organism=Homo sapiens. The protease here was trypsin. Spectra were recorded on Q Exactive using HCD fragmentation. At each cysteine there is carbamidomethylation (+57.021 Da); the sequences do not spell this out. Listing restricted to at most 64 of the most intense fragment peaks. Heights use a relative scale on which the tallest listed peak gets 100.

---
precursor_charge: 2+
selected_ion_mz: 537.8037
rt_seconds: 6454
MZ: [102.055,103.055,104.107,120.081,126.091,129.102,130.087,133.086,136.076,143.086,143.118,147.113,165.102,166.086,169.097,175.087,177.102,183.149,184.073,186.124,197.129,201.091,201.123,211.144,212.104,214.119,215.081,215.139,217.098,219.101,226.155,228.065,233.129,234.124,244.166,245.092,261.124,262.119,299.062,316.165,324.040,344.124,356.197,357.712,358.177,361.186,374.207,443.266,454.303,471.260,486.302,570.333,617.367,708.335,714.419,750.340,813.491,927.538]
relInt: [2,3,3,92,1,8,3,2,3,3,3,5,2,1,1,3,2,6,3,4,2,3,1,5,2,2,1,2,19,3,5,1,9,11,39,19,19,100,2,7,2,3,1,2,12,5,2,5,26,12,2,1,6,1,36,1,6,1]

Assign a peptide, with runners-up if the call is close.
FNVPYPLPK
Certainty: 99%

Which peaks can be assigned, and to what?
Imm-F: 120.081
y1-H2O: 129.102
y1-NH3: 130.087
Imm-Y: 136.076
y1: 147.113
int. PL-CO: 183.149
int. NV-CO: 186.124
int. VP: 197.129
int. PL: 211.144
int. NV: 214.119
y2-H2O: 226.155
int. PY-CO: 233.129
a2: 234.124
y2: 244.166
b2-NH3: 245.092
int. PY: 261.124
b2: 262.119
y6 2+: 357.712
int. PYP: 358.177
b3: 361.186
int. YPL: 374.207
y4: 454.303
int. PYPL: 471.260
y5: 617.367
y6: 714.419
y7: 813.491
y8: 927.538

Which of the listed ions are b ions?
b2 and b3.

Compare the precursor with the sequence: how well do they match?
With a calculated m/z of 537.8028, the error comes to +1.7 ppm.

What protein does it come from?
Puromycin-sensitive aminopeptidase-like protein (NPEPPSL1, A6NEC2), residues 296 to 304 (other genes whose proteins hold it: 1).

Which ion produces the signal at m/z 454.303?
The annotation at m/z 454.303 is y4, which stands for the last 4 residues (PLPK), charge 1+.